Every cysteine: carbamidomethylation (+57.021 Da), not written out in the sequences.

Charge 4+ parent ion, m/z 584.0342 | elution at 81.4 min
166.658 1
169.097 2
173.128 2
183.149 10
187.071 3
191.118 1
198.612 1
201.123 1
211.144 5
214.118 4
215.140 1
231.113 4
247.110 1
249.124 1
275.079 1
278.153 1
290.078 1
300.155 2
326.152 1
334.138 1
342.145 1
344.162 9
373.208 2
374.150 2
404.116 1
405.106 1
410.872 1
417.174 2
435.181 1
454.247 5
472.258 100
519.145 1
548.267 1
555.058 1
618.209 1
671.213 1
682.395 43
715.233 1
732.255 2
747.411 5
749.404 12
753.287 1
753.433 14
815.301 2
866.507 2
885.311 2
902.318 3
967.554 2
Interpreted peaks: 278.153 = y_2 +MK | 472.258 = y_4 +PP | 682.395 = y_6 +PI | 753.433 = y_7 +A | 214.118 = b_2 +VN | 374.150 = b_3 +C | 732.255 = b_6 +EDN | 454.247 = y_4-18 | 715.233 = b_6-17 | 815.301 = b_7-18 | 169.097 = int AP | 173.128 = int SL-28 | 183.149 = int PI-28 | 187.071 = int GE | 201.123 = int SL | 211.144 = int PI | 215.140 = int TL | 231.113 = int FT-18 | 249.124 = int FT | 275.079 = int NC | 290.078 = int CE | 300.155 = int LGE | 326.152 = int PPM | 334.138 = int GEF | 405.106 = int CED
Best hit: VNCEDNTSLGEFTLAPIPPMK
Est. probability: 99%
Other candidates: none in contention
Mods: only the fixed ones; Molecular formula: C101H161N25O34S2; Calculated monoisotopic mass: 2332.1079 Da; Mass error: -0.1 ppm; Explained intensity: 79%; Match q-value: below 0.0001; Protein's organism: Sordaria macrospora

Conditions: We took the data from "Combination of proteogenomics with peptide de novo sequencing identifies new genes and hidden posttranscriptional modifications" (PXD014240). The sample was taken from Sordaria macrospora. The sample: strain: R19027 (wild type); genotype: wild type; genome: PRJNA391581; material: mycelium; time: 7 days; medium: BMM liquid medium; method: trypsin digestion, pH 8. Digestion protease: trypsin.